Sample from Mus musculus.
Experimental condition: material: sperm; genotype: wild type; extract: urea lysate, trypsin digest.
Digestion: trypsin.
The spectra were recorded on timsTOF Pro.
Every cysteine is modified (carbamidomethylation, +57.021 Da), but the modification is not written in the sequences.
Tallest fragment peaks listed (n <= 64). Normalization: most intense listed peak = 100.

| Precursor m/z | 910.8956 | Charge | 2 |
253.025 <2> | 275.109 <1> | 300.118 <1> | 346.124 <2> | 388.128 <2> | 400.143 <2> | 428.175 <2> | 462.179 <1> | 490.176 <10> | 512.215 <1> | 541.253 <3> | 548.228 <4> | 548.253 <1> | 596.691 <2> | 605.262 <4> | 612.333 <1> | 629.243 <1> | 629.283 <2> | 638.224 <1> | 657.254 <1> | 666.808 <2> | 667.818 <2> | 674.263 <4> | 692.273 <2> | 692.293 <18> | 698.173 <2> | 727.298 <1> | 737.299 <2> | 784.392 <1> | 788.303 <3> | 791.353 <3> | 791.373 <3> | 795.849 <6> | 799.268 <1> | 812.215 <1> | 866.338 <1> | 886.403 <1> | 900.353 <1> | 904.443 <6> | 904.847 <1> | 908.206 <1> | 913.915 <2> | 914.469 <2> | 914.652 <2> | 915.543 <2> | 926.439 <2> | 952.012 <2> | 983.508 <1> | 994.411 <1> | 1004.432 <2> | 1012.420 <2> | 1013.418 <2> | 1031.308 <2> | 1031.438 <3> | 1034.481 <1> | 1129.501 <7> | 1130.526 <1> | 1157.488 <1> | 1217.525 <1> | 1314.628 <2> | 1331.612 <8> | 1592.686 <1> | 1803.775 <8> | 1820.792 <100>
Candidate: TEDGSPSNELVSGGSDNR
Estimated confidence: 99%
PTMs: none
Elemental formula: C70H113N23O34
Calculated monoisotopic mass: 1819.7820 Da
Mass error: -3.0 ppm
Measured neutral mass: 1819.777 Da
Residues whose order the peaks leave open: T1-E2, G4-S5, P6-S7, L10-V11, G13-R18
Assignments: [(346.124, "b3"), (428.175, "PSNE internal"), (462.179, "a5"), (490.176, "b5"), (605.262, "y6"), (674.263, "b7"), (692.293, "y7"), (788.303, "b8"), (795.849, "y16++"), (904.443, "y9"), (1012.420, "b10-H2O"), (1013.418, "b10-H2O 13C"), (1129.501, "b11"), (1217.525, "y12-NH3"), (1331.612, "y13"), (1820.792, "precursor")]